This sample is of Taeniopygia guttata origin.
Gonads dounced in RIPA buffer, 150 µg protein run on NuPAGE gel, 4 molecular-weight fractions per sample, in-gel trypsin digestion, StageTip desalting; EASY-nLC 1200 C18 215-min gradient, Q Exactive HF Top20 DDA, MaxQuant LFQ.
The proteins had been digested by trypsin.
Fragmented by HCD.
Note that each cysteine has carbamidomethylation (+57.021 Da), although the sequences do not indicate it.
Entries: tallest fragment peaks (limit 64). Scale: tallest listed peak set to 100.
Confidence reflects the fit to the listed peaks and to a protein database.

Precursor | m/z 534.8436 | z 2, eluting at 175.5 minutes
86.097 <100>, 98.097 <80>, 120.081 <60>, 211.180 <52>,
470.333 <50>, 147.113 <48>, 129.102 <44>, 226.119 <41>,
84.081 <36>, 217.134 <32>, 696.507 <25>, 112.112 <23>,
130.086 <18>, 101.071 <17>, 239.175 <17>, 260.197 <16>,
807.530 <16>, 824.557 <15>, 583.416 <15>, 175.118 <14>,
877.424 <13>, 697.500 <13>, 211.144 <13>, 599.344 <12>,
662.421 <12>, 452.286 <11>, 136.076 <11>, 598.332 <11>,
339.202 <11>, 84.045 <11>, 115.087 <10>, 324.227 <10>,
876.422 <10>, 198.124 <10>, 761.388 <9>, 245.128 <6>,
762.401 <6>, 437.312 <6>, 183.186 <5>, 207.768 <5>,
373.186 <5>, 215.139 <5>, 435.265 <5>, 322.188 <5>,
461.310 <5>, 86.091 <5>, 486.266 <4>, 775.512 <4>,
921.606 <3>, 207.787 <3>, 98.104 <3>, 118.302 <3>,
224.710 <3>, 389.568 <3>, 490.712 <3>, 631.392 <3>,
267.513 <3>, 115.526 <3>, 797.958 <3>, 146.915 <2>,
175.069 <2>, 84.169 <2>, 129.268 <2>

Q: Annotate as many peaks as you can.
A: L/I immonium = 86.097; F immonium = 120.081; y4 = 470.333; y1 = 147.113; y1-H2O = 129.102; internal PQ = 226.119; K-NH3 immonium = 84.081; a2 = 217.134; y6 = 696.507; y1-NH3 = 130.086; Q immonium = 101.071; y2 = 260.197; y7-NH3 = 807.530; y7 = 824.557; y5 = 583.416; internal LP = 211.144; internal PQILPL = 662.421; internal PQIL = 452.286; internal PQI = 339.202; Q-NH3 immonium = 84.045; internal ILP = 324.227; internal PQ-CO = 198.124; b2 = 245.128; internal ILPL = 437.312; b3 = 373.186; y8++ = 461.310; b4 = 486.266; y8 = 921.606

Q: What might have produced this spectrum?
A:
  FPQILPLIK, probability 0.99

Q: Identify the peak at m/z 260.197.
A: mz=260.197; ion=y2; description=the last 2 residues (IK), charge 1+

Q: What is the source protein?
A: Isochorismatase domain containing 2 (ISOC2, A0A674GHN2), residues 173 to 181.